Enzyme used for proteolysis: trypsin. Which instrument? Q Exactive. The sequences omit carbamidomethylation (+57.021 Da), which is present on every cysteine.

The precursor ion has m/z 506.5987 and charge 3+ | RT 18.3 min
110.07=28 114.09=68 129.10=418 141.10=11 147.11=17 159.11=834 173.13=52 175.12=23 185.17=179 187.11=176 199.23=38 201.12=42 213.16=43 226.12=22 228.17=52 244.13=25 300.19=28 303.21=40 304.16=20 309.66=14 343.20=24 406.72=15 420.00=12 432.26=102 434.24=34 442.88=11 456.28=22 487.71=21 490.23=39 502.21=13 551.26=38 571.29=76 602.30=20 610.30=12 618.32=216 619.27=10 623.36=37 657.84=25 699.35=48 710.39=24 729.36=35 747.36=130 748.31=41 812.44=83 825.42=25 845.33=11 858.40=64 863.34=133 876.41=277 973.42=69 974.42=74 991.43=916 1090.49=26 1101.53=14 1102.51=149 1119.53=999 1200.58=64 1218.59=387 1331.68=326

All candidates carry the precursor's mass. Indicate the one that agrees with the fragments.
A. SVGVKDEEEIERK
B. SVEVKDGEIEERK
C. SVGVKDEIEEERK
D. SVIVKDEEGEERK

D, i.e. SVIVKDEEGEERK.

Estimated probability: 0.99
Fragment matches: y1-18 129.10 | y1 147.11 | a2 159.11 | VI-28 internal 185.17 | b2 187.11 | VI internal 213.16 | VK internal 228.17 | KD internal 244.13 | b3 300.19 | y2 303.21 | y5^2 309.66 | VKD internal 343.20 | y3 432.26 | IVKD internal 456.28 | y8-17^2 487.71 | KDEE internal 502.21 | y9-18^2 551.26 | y5 618.32 | y6-18 729.36 | y6 747.36 | y7-18 858.40 | y7 876.41 | y8-18 973.42 | y8-17 974.42 | y8 991.43 | y9-18 1101.53 | y9-17 1102.51 | y9 1119.53 | y10-18 1200.58 | y10 1218.59 | y11 1331.68
Likely also present: TVLQHATSR (2+), giving y1 175.12 | b2 201.12 | y4 434.24 | y5 571.29 | y6 699.35 | y7 812.44